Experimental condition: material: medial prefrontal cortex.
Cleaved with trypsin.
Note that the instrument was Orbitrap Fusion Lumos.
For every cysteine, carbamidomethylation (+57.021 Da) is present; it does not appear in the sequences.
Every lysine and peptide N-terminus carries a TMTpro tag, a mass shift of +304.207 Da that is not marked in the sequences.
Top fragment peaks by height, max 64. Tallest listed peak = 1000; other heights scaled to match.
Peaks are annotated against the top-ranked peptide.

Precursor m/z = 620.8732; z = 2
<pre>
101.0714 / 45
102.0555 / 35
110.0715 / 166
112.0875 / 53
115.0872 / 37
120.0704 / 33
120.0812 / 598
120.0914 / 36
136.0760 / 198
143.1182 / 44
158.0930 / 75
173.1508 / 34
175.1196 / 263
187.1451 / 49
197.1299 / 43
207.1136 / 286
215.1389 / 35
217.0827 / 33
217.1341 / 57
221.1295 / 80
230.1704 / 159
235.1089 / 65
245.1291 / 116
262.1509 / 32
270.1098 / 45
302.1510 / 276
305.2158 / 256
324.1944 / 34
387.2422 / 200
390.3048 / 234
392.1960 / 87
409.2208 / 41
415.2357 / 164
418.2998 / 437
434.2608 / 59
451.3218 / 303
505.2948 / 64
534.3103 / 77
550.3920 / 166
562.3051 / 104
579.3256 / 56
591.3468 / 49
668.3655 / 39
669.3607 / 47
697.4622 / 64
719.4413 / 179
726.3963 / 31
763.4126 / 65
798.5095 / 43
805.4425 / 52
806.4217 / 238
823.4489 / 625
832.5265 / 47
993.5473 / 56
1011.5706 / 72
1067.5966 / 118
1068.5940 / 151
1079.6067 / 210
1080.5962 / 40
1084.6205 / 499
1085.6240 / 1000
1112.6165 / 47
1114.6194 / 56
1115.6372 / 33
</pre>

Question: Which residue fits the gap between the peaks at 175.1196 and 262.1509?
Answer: The separation is 87.0313, consistent with serine (S) at residue mass 87.0320.

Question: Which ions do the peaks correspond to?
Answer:
175.1196 → y1
262.1509 → y2
409.2208 → y3
579.3256 → y5
726.3963 → y6
823.4489 → y7
418.2998 → b1
719.4413 → b4
832.5265 → b5
158.0930 → y1-NH3
392.1960 → y3-NH3
562.3051 → y5-NH3
805.4425 → y7-H2O
806.4217 → y7-NH3
390.3048 → a1
302.1510 → internal PFG
415.2357 → internal PFGI
112.0875 → imm. R-NH3
120.0812 → imm. F
305.2158 → intact tag

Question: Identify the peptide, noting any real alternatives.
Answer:
#1 IPFGIFSR - 99%

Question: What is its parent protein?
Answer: Leucine-rich repeat protein SHOC-2 (Shoc2, O88520), residues 370 to 377.